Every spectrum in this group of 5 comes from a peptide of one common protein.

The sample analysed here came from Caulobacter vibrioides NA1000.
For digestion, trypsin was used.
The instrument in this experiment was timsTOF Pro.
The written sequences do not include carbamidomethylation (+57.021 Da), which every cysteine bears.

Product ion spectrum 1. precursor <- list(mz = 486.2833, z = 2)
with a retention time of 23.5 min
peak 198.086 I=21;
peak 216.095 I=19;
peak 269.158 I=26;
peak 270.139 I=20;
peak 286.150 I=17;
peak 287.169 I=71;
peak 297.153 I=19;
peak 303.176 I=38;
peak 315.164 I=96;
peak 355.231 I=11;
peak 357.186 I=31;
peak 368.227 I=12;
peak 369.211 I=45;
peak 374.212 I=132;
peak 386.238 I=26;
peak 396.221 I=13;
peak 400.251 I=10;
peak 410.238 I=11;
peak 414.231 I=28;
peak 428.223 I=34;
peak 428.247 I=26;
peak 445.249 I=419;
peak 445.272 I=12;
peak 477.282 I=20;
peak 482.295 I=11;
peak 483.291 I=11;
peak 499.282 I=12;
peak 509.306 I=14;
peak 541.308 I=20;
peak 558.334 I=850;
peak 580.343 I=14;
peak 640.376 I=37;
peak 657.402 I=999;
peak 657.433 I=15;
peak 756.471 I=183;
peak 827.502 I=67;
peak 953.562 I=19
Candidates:
1. GSAVVLAAGAR - secure, 99%
Ions assigned: y3+ = 303.18; y4+ = 374.21; y5+ = 445.25; y6+ = 558.33; y7+ = 657.40; y8+ = 756.47; y9+ = 827.50; b3+ = 216.10; b4+ = 315.16; b5+ = 414.23; y3-NH3+ = 286.15; y4-NH3+ = 357.19; y5-NH3+ = 428.22; y6-NH3+ = 541.31; y7-NH3+ = 640.38; b3-H2O+ = 198.09; b4-H2O+ = 297.15; b5-H2O+ = 396.22; b6-H2O+ = 509.31; b7-H2O+ = 580.34; a4+ = 287.17; a5+ = 386.24; precursor-H2O++ = 477.28; internal VLAA = 355.23

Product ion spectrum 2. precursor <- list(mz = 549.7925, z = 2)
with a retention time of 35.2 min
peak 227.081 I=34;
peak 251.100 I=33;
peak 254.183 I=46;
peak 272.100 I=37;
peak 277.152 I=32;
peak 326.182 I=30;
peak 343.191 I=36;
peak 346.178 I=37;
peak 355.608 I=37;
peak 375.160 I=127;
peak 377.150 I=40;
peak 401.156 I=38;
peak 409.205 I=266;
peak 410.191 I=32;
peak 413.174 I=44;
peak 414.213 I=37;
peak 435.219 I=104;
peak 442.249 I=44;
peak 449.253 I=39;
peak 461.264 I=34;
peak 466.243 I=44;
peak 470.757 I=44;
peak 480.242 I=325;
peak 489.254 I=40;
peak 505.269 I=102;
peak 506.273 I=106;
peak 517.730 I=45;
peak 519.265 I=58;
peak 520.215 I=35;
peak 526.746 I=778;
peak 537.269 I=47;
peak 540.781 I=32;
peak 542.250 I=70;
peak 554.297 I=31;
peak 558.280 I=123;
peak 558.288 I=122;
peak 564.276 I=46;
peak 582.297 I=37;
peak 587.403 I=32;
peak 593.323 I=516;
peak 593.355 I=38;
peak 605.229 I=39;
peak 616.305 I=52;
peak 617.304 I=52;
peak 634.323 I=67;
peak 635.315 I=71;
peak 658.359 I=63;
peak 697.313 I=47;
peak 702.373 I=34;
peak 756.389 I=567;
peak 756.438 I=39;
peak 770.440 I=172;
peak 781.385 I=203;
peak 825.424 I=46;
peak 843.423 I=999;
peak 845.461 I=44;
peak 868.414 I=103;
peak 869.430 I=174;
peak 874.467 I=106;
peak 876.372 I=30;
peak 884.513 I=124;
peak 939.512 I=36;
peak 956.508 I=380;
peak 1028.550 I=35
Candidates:
1. AAISYIAFDK - secure, 99%
Ions assigned: y3+ = 409.21; y4+ = 480.24; y5+ = 593.32; y6+ = 756.39; y7+ = 843.42; y8+ = 956.51; b4+ = 343.19; y7-H2O+ = 825.42; y9-H2O++ = 505.27; precursor-H2O++ = 540.78; internal SY = 251.10; internal YI = 277.15; internal AISY = 435.22

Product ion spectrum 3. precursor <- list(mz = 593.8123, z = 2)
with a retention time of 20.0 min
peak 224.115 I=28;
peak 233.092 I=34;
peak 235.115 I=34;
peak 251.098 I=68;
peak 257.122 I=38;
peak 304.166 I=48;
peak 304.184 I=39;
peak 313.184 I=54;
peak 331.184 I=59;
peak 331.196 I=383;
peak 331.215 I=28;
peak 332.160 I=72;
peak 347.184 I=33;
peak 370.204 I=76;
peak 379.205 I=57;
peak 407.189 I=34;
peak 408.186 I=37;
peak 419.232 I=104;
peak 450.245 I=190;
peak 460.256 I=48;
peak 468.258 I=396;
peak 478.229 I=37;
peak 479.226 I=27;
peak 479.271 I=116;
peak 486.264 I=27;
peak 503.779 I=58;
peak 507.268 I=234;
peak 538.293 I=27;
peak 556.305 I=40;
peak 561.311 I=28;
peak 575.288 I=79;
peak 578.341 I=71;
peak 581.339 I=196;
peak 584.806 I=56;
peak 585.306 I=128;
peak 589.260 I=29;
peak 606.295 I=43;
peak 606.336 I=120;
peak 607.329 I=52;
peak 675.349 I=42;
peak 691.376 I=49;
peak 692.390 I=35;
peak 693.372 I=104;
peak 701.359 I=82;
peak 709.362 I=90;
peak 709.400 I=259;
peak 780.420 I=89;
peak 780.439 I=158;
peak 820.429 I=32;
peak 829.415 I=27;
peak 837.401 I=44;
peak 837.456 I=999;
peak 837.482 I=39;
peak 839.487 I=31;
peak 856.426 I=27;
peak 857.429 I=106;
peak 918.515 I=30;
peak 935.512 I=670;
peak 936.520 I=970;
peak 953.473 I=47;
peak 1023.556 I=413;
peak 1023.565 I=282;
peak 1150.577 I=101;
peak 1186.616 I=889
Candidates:
1. YSVGAQLHPSK - secure, 99%
Ions assigned: y3+ = 331.20; y4+ = 468.26; y5+ = 581.34; y6+ = 709.40; y7+ = 780.44; y8+ = 837.46; y8++ = 419.23; y9+ = 936.52; y10+ = 1023.56; b2+ = 251.10; b4+ = 407.19; b5+ = 478.23; b6+ = 606.30; b8+ = 856.43; b9+ = 953.47; y3-H2O+ = 313.18; y4-H2O+ = 450.25; y6-H2O+ = 691.38; y8-NH3+ = 820.43; y9-H2O+ = 918.52; y9-NH3++ = 460.26; y10-NH3++ = 503.78; b2-H2O+ = 233.09; b3-H2O+ = 332.16; b6-NH3+ = 589.26; b7-H2O+ = 701.36; precursor-H2O++ = 584.81; precursor-NH3++ = 585.31; precursor+ = 1186.62; internal GAQ = 257.12

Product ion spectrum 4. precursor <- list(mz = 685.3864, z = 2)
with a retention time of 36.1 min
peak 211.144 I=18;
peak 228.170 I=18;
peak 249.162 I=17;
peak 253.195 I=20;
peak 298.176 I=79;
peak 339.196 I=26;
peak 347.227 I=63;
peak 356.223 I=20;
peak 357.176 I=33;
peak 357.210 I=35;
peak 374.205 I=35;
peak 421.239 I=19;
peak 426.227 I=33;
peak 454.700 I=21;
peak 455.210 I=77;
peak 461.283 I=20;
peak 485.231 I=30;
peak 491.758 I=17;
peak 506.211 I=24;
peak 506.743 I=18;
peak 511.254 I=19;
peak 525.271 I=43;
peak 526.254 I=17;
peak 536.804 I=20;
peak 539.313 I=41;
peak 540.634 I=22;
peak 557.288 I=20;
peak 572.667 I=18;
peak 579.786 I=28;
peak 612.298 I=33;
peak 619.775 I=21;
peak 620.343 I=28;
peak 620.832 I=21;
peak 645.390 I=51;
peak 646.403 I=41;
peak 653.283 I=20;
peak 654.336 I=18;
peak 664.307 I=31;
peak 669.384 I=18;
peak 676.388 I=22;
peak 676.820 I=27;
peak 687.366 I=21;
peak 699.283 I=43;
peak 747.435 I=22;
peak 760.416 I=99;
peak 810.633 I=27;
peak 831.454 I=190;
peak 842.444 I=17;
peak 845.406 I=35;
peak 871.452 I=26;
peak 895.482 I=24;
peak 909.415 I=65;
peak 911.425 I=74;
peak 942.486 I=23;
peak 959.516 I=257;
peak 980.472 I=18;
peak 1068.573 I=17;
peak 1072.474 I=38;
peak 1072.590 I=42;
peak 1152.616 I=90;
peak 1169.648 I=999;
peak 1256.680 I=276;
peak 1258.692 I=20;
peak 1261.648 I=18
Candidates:
1. ISPLQADGLQSLK - secure, 99%
Ions assigned: y3+ = 347.23; y6+ = 645.39; y7+ = 760.42; y8+ = 831.45; y9+ = 959.52; y10+ = 1072.59; y10++ = 536.80; y11+ = 1169.65; y12+ = 1256.68; b3+ = 298.18; b5+ = 539.31; b9+ = 895.48; y9-NH3+ = 942.49; y11-NH3+ = 1152.62; precursor-H2O++ = 676.39; internal PL = 211.14; internal ADGL = 357.18

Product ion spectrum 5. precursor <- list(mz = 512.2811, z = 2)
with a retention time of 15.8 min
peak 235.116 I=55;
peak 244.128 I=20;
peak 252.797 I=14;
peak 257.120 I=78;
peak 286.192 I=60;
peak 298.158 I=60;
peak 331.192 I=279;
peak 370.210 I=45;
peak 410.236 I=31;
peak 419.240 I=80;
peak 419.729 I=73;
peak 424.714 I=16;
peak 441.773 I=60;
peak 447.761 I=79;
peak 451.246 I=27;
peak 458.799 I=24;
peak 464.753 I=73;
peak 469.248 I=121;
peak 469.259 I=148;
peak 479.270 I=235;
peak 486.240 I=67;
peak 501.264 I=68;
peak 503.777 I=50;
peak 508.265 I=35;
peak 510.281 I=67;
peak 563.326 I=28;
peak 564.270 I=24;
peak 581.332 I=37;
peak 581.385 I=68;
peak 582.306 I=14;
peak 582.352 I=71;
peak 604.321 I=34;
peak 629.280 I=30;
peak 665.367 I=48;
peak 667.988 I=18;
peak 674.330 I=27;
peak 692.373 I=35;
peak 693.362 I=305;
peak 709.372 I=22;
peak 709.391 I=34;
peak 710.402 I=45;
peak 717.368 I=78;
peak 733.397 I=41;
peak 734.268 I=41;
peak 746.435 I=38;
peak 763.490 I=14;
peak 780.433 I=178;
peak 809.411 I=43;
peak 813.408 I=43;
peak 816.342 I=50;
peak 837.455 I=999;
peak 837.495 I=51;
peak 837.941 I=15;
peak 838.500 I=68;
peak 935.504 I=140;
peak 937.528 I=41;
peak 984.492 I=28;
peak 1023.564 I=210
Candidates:
1. SVGAQLHPSK - secure, 98%
Ions assigned: y3+ = 331.19; y5+ = 581.33; y6+ = 709.39; y7+ = 780.43; y8+ = 837.46; y8++ = 419.24; b3+ = 244.13; b7+ = 693.36; y5-H2O+ = 563.33; y6-NH3+ = 692.37; a7+ = 665.37; precursor-NH3++ = 503.78; internal HP = 235.12; internal GAQ = 257.12

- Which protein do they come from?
  Long-chain fatty acid transport protein (CCNA_02179, A0A0H3CA13).

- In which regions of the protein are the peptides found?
  ISPLQADGLQSLK (200-212), YSVGAQLHPSK (220-230), SVGAQLHPSK (221-230), AAISYIAFDK (387-396), GSAVVLAAGAR (419-429).

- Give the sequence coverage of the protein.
  The peptides include 45 of the 432 residues of the protein (10%).